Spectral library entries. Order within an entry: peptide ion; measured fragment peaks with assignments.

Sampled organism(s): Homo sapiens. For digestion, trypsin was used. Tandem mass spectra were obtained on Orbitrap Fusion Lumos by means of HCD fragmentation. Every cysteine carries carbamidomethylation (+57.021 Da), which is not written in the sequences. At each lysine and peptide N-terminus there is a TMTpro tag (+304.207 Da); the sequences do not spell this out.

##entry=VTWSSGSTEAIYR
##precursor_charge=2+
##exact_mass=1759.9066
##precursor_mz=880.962
175.118 Th / 8 = y1+ | 204.086 Th / 4 | 230.170 Th / 12 | 232.176 Th / 4 | 305.214 Th / 13 = tag ion | 321.155 Th / 5 = y2-NH3+ |
376.287 Th / 12 = a1+ | 404.282 Th / 29 = b1+ | 440.282 Th / 5 | 451.319 Th / 10 | 468.277 Th / 16 | 505.330 Th / 10 = b2+ |
522.302 Th / 9 = y4+ | 525.299 Th / 3 | 552.367 Th / 8 | 612.330 Th / 5 | 651.436 Th / 3 | 669.352 Th / 25 |
691.408 Th / 4 = b3+ | 696.362 Th / 5 | 738.467 Th / 10 | 740.425 Th / 26 | 767.435 Th / 3 | 768.420 Th / 100 |
778.440 Th / 4 = b4+ | 794.482 Th / 3 | 809.446 Th / 3 | 837.530 Th / 7 | 853.508 Th / 14 | 859.448 Th / 6 |
872.455 Th / 10 | 872.992 Th / 6 | 896.021 Th / 5 | 897.449 Th / 4 | 924.473 Th / 11 | 952.562 Th / 3 |
953.565 Th / 4 | 984.480 Th / 5 | 1023.541 Th / 4 | 1024.544 Th / 5 | 1070.509 Th / 7 = y10+ | 1071.511 Th / 12 |
1111.575 Th / 5 | 1192.632 Th / 3 | 1239.606 Th / 3 = b9+ | 1240.616 Th / 5 | 1256.588 Th / 4 = y11+ | 1257.591 Th / 11 |
1294.733 Th / 3 | 1311.661 Th / 7 | 1357.635 Th / 11 = y12+ | 1358.637 Th / 42 | 1424.741 Th / 4 | 1457.704 Th / 5 |
1532.750 Th / 9 | 1583.753 Th / 4 | 1587.781 Th / 6 | 1600.776 Th / 38 | 1602.866 Th / 8 | 1603.766 Th / 4 |
1603.876 Th / 10 | 1604.790 Th / 32 | 1605.791 Th / 56 | 1633.783 Th / 3
END
Estimated probability: 0.99

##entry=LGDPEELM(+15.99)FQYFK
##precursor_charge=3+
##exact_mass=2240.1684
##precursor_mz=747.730
120.080 Th / 19 = imm(F) | 136.075 Th / 7 = imm(Y) | 165.102 Th / 4 | 166.053 Th / 4 | 180.101 Th / 5 | 227.102 Th / 8 = internal PE |
230.170 Th / 7 | 261.126 Th / 7 = internal LM(+15.99) | 267.116 Th / 8 = internal M(+15.99)F-CO | 276.134 Th / 11 = internal FQ | 295.110 Th / 4 = internal M(+15.99)F | 305.214 Th / 9 = tag ion |
344.203 Th / 8 | 356.145 Th / 12 = internal PEE | 359.171 Th / 4 | 372.158 Th / 3 = internal ELM(+15.99)-H2O | 388.287 Th / 5 | 390.168 Th / 4 = internal ELM(+15.99) |
408.724 Th / 13 | 418.298 Th / 11 = b1+ | 423.169 Th / 9 = internal M(+15.99)FQ | 436.253 Th / 5 | 450.317 Th / 4 | 451.319 Th / 61 = y1+ |
464.240 Th / 4 | 473.245 Th / 37 | 475.319 Th / 5 = b2+ | 491.278 Th / 4 | 529.787 Th / 17 | 589.343 Th / 7 |
590.346 Th / 100 = b3+ | 597.385 Th / 4 | 598.388 Th / 84 = y2+ | 603.305 Th / 5 | 619.336 Th / 13 | 630.842 Th / 3 |
636.363 Th / 9 | 653.354 Th / 4 | 687.399 Th / 6 = b4+ | 690.838 Th / 4 | 708.869 Th / 8 | 719.400 Th / 14 |
726.398 Th / 3 = precursor-CH4SO+++ | 760.448 Th / 4 | 761.451 Th / 73 = y3+ | 816.441 Th / 35 = b5+ | 822.400 Th / 3 | 871.495 Th / 4 = y4-H2O+ |
872.483 Th / 13 = y4-NH3+ | 889.509 Th / 17 = y4+ | 917.489 Th / 7 = a6+ | 927.472 Th / 3 = b6-H2O+ | 944.480 Th / 6 | 945.483 Th / 93 = b6+ |
1001.538 Th / 5 | 1030.571 Th / 4 = a7+ | 1036.577 Th / 18 = y5+ | 1040.558 Th / 6 = b7-H2O+ | 1058.567 Th / 33 = b7+ | 1087.468 Th / 3 |
1119.613 Th / 3 = y6-CH4SO+ | 1141.604 Th / 6 = b8-CH4SO+ | 1205.602 Th / 16 = b8+ | 1352.670 Th / 4 = b9+
END
Estimated probability: 0.99

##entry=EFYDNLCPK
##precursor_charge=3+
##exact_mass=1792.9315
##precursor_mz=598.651
110.071 Th / 3 | 120.080 Th / 8 = imm(F) | 136.075 Th / 13 = imm(Y) | 149.365 Th / 3 | 149.372 Th / 6 | 149.382 Th / 3 |
149.383 Th / 3 | 200.139 Th / 3 | 201.086 Th / 5 | 230.077 Th / 5 = internal DN | 230.170 Th / 10 | 233.179 Th / 3 |
274.689 Th / 17 = y2++ | 305.214 Th / 10 = tag ion | 354.705 Th / 6 = y3++ | 388.217 Th / 4 | 388.287 Th / 11 | 396.713 Th / 4 |
397.215 Th / 9 | 405.720 Th / 3 | 406.220 Th / 4 | 418.298 Th / 4 | 434.256 Th / 11 = b1+ | 451.319 Th / 52 = y1+ |
453.757 Th / 7 | 461.304 Th / 4 | 508.341 Th / 3 | 519.346 Th / 6 | 522.357 Th / 3 | 534.356 Th / 24 |
543.775 Th / 6 | 547.369 Th / 6 | 548.372 Th / 100 = y2+ | 550.387 Th / 3 | 562.352 Th / 4 | 564.403 Th / 3 |
576.330 Th / 6 | 580.362 Th / 10 | 581.324 Th / 23 = b2+ | 632.429 Th / 11 | 679.430 Th / 9 | 708.402 Th / 11 = y3+ |
715.431 Th / 4 | 723.399 Th / 4 | 744.388 Th / 17 = b3+ | 773.509 Th / 3 | 774.512 Th / 3 | 775.425 Th / 17 |
792.419 Th / 6 | 793.423 Th / 13 | 810.431 Th / 5 | 811.434 Th / 11 | 838.441 Th / 4 | 839.443 Th / 5 |
859.414 Th / 27 = b4+ | 888.510 Th / 6 | 924.515 Th / 4 | 945.461 Th / 3 = a5+ | 972.455 Th / 3 | 973.456 Th / 56 = b5+ |
1016.567 Th / 5 | 1037.597 Th / 3 | 1058.544 Th / 4 = a6+ | 1086.540 Th / 19 = b6+
END
Estimated probability: 0.99

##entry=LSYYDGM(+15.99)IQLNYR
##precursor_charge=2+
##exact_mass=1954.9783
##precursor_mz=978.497
136.075 Th / 1 = imm(Y) | 175.119 Th / 3 = y1+ | 230.170 Th / 4 | 233.180 Th / 1 | 305.214 Th / 5 = tag ion | 321.155 Th / 1 = y2-NH3+ |
338.182 Th / 1 = y2+ | 390.303 Th / 4 = a1+ | 418.298 Th / 10 = b1+ | 435.198 Th / 2 = y3-NH3+ | 451.320 Th / 1 | 491.279 Th / 2 |
505.331 Th / 5 = b2+ | 565.308 Th / 1 = y4+ | 619.319 Th / 2 | 640.399 Th / 1 = a3+ | 668.394 Th / 3 = b3+ | 693.367 Th / 1 = y5+ |
803.463 Th / 1 = a4+ | 806.452 Th / 1 = y6+ | 831.456 Th / 2 = b4+ | 876.439 Th / 1 | 904.472 Th / 2 | 911.961 Th / 1 |
918.967 Th / 5 | 925.977 Th / 1 | 937.994 Th / 2 | 946.503 Th / 21 = precursor-CH4SO++ | 946.998 Th / 100 | 969.993 Th / 2 |
971.487 Th / 3 | 1003.505 Th / 2 = b6+ | 1010.508 Th / 3 = y8+ | 1011.510 Th / 4 = y8+ M+1 | 1061.537 Th / 2 = y9-CH4SO+ | 1086.542 Th / 2 = b7-CH4SO+ |
1145.614 Th / 1 | 1146.618 Th / 1 | 1151.542 Th / 1 | 1200.629 Th / 1 | 1224.600 Th / 2 = y10-CH4SO+ | 1225.602 Th / 3 |
1387.663 Th / 1 = y11-CH4SO+ | 1388.666 Th / 2 | 1464.751 Th / 1 | 1465.754 Th / 3 | 1466.756 Th / 4 | 1474.695 Th / 2 = y12-CH4SO+ |
1475.698 Th / 9 | 1539.695 Th / 2 | 1588.782 Th / 1 | 1663.825 Th / 2 | 1718.845 Th / 1 | 1719.847 Th / 2 |
1720.848 Th / 2 | 1731.852 Th / 8 | 1734.864 Th / 2 | 1735.864 Th / 7 | 1736.865 Th / 11 | 1737.870 Th / 14 |
1795.852 Th / 2 | 1799.875 Th / 1 | 1800.874 Th / 2 | 1801.875 Th / 3
END
Estimated probability: 0.99

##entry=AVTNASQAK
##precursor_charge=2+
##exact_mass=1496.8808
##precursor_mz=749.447
114.770 Th / 5 | 117.108 Th / 5 | 117.370 Th / 5 | 118.798 Th / 5 | 124.805 Th / 5 | 141.083 Th / 6 |
148.087 Th / 6 | 178.239 Th / 11 | 189.152 Th / 8 | 197.442 Th / 7 | 210.086 Th / 7 | 223.517 Th / 7 |
230.170 Th / 36 | 240.273 Th / 7 | 255.324 Th / 8 | 305.214 Th / 17 = tag ion | 349.135 Th / 7 | 351.780 Th / 7 |
361.469 Th / 8 | 370.290 Th / 7 | 376.252 Th / 33 = b1+ | 419.847 Th / 12 | 442.788 Th / 8 | 451.320 Th / 36 = y1+ |
465.594 Th / 7 | 471.096 Th / 9 | 475.320 Th / 33 = b2+ | 522.357 Th / 35 = y2+ | 576.367 Th / 18 = b3+ | 650.346 Th / 9 |
650.416 Th / 15 = y3+ | 678.383 Th / 22 | 690.411 Th / 20 = b4+ | 695.907 Th / 23 | 717.388 Th / 68 | 721.423 Th / 19 |
737.447 Th / 26 = y4+ | 740.443 Th / 9 = precursor-H2O++ | 740.932 Th / 21 = precursor-NH3++ | 761.447 Th / 21 = b5+ | 808.485 Th / 18 = y5+ | 848.478 Th / 15 = b6+ |
922.526 Th / 20 = y6+ | 958.527 Th / 13 = b7-H2O+ | 976.539 Th / 18 = b7+ | 1023.575 Th / 42 = y7+ | 1047.574 Th / 23 = b8+ | 1122.645 Th / 25 = y8+ |
1268.722 Th / 21 | 1273.636 Th / 9 | 1274.638 Th / 12 | 1276.643 Th / 17 | 1278.672 Th / 10 | 1323.718 Th / 10 |
1324.746 Th / 11 | 1325.748 Th / 17 | 1336.752 Th / 42 | 1337.639 Th / 13 | 1337.752 Th / 61 | 1340.649 Th / 11 |
1340.765 Th / 41 | 1341.764 Th / 63 | 1342.771 Th / 100 | 1366.978 Th / 10
END
Estimated probability: 0.99

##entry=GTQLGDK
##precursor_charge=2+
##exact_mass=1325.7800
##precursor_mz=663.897
165.972 Th / 2 | 173.149 Th / 2 | 178.243 Th / 4 | 230.169 Th / 22 | 232.176 Th / 4 | 233.180 Th / 7 |
305.214 Th / 13 = tag ion | 334.240 Th / 2 = a1+ | 362.235 Th / 9 = b1+ | 388.287 Th / 6 | 419.256 Th / 2 | 435.287 Th / 3 = a2+ |
450.317 Th / 2 | 451.319 Th / 48 = y1+ | 463.283 Th / 10 = b2+ | 549.317 Th / 2 = y2-NH3+ | 563.346 Th / 5 = a3+ | 566.346 Th / 9 = y2+ |
591.341 Th / 27 = b3+ | 607.409 Th / 3 | 623.367 Th / 35 = y3+ | 641.882 Th / 2 | 654.890 Th / 14 = precursor-H2O++ | 655.383 Th / 7 = precursor-NH3++ |
676.430 Th / 7 = a4+ | 704.425 Th / 27 = b4+ | 718.347 Th / 2 | 720.382 Th / 4 | 722.353 Th / 2 | 736.451 Th / 16 = y4+ |
761.446 Th / 7 = b5+ | 847.483 Th / 3 = y5-NH3+ | 864.509 Th / 7 = y5+ | 876.472 Th / 41 = b6+ | 893.497 Th / 2 | 894.483 Th / 10 |
940.498 Th / 2 | 942.504 Th / 2 | 965.556 Th / 9 = y6+ | 1012.534 Th / 2 | 1014.539 Th / 2 | 1022.577 Th / 15 |
1079.609 Th / 2 | 1094.613 Th / 5 | 1097.621 Th / 21 | 1126.631 Th / 2 | 1136.624 Th / 2 | 1141.638 Th / 2 |
1147.638 Th / 3 | 1148.629 Th / 6 | 1149.631 Th / 7 | 1151.644 Th / 6 | 1152.641 Th / 6 | 1153.646 Th / 10 |
1154.649 Th / 11 | 1155.636 Th / 2 | 1165.648 Th / 50 | 1166.648 Th / 56 | 1168.658 Th / 39 | 1169.659 Th / 62 |
1171.667 Th / 100 | 1197.650 Th / 2 | 1198.656 Th / 2 | 1200.656 Th / 2
END
Estimated probability: 0.99